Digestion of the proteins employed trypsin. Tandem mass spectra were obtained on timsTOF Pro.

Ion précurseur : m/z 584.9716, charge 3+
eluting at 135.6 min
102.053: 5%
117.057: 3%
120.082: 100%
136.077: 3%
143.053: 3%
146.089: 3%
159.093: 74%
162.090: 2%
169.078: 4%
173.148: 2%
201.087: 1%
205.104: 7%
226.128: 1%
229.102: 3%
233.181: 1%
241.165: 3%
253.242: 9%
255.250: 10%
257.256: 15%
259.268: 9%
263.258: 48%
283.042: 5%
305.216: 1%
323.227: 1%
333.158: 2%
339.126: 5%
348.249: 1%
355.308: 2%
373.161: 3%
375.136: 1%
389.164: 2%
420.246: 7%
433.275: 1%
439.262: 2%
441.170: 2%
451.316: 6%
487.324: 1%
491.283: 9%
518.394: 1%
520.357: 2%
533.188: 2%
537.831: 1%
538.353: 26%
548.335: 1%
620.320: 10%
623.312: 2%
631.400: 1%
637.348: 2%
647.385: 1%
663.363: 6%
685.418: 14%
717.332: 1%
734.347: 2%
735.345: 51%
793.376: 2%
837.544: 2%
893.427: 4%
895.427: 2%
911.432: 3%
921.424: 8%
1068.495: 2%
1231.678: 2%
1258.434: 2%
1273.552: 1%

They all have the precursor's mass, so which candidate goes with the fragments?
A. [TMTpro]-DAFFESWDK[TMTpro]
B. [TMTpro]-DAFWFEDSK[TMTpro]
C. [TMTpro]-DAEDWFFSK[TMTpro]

It is C, [TMTpro]-DAEDWFFSK[TMTpro]. Matches among the b and y ions: 3 for A, 4 for B and 9 for C.

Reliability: firm
Annotated peaks: immonium F (120.082); immonium W (159.093); internal AE (201.087); cleaved tag (305.216); b1+ (420.246); y1+ (451.316); b2+ (491.283); y2+ (538.353); b3+ (620.320); y7-NH3++ (623.312); y3+ (685.418); b4-H2O+ (717.332); b4+ (735.345); a5+ (893.427); b5+ (921.424); b6+ (1068.495)